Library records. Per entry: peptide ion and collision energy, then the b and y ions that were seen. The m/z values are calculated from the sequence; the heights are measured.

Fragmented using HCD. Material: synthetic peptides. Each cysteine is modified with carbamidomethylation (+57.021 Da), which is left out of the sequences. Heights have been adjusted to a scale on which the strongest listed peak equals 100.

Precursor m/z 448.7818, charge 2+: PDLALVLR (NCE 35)
175.119 -- 38 (y1+)
213.087 -- 44 (b2+)
288.203 -- 5 (y2+)
326.171 -- 13 (b3+)
387.271 -- 11 (y3+)
397.208 -- 6 (b4+)
400.255 -- 6 (y7++)
500.355 -- 18 (y4+)
510.292 -- 5 (b5+)
571.393 -- 27 (y5+)
684.477 -- 32 (y6+)
799.504 -- 100 (y7+)

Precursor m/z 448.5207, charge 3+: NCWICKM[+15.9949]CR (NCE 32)
175.119 -- 32 (y1+)
275.081 -- 15 (b2+)
305.644 -- 13 (y4++)
335.150 -- 24 (y2+)
385.659 -- 91 (y5++)
442.201 -- 100 (y6++)
461.160 -- 4 (b3+)
482.185 -- 29 (y3+)
535.241 -- 19 (y7++)
574.244 -- 2 (b4+)
610.280 -- 31 (y4+)
615.256 -- 7 (y8++)
770.311 -- 41 (y5+)
883.395 -- 12 (y6+)

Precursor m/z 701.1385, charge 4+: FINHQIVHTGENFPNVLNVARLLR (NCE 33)
175.119 -- 45 (y1+)
261.160 -- 34 (b2+)
375.203 -- 13 (b3+)
495.269 -- 24 (b8++)
545.793 -- 16 (b9++)
632.896 -- 84 (y11++)
640.320 -- 21 (b5+)
650.694 -- 21 (y17+++)
753.404 -- 28 (b6+)
763.452 -- 22 (y13++)
809.784 -- 31 (y21+++)
827.973 -- 18 (y14++)
847.798 -- 39 (y22+++)
852.473 -- 35 (b7+)
856.484 -- 100 (y15++)
876.478 -- 23 (b23+++)
907.008 -- 87 (y16++)
975.537 -- 32 (y17++)